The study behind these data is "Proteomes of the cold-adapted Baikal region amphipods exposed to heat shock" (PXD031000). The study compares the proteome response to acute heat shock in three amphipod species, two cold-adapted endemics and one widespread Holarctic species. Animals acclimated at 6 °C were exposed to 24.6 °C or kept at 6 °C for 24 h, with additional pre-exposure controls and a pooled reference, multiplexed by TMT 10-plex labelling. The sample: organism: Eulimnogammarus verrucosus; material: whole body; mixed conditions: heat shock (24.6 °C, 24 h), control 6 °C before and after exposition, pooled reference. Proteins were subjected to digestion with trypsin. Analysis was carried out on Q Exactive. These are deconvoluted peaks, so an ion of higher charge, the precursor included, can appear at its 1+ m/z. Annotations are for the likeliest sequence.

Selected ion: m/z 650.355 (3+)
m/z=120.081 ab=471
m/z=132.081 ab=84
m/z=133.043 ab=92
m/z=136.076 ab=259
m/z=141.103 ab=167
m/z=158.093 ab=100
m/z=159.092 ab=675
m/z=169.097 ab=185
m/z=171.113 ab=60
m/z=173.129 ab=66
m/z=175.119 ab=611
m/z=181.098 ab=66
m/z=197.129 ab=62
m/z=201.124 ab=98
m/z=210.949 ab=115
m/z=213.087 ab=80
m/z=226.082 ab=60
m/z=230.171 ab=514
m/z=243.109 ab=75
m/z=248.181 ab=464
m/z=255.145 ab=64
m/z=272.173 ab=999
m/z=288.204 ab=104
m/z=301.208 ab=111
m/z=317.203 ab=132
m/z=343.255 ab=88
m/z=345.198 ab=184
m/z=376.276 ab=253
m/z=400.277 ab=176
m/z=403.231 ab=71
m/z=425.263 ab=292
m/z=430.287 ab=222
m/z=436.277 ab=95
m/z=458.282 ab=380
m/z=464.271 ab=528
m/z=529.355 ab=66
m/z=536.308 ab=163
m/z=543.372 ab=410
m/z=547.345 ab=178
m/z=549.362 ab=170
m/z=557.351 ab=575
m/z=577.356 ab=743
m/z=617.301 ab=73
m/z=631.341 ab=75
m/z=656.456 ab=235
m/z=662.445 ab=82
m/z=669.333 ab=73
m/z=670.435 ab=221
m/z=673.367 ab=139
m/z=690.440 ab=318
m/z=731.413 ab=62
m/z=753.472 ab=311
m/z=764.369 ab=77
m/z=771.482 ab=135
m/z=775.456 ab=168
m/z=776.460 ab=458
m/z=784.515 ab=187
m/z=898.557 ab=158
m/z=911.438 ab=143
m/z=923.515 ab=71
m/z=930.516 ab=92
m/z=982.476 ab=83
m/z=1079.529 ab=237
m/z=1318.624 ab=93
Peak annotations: y1 at 175.119; b3 at 557.351; whole tag at 230.171; immonium F at 120.081; b2 at 458.282; b5-H2O at 753.472; y9 at 1079.529; a2 at 430.287; b4 at 670.435; b1 at 345.198; y7 at 911.438; b5 at 771.482; a1 at 317.203; y1-NH3 at 158.093; y8 at 982.476; y6 at 764.369; y5 at 617.301; a3 at 529.355
Leading candidate: (tmt)-DLVITVPAFFNQAER
Conf.: 0.90
Molecular formula: C87[13C]4H142N21[15N]O25
Calculated mass: 1948.0621 Da
Intensity explained: 33%
Cleavages seen: 11 of 14
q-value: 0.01
Observed mass: 1948.043 Da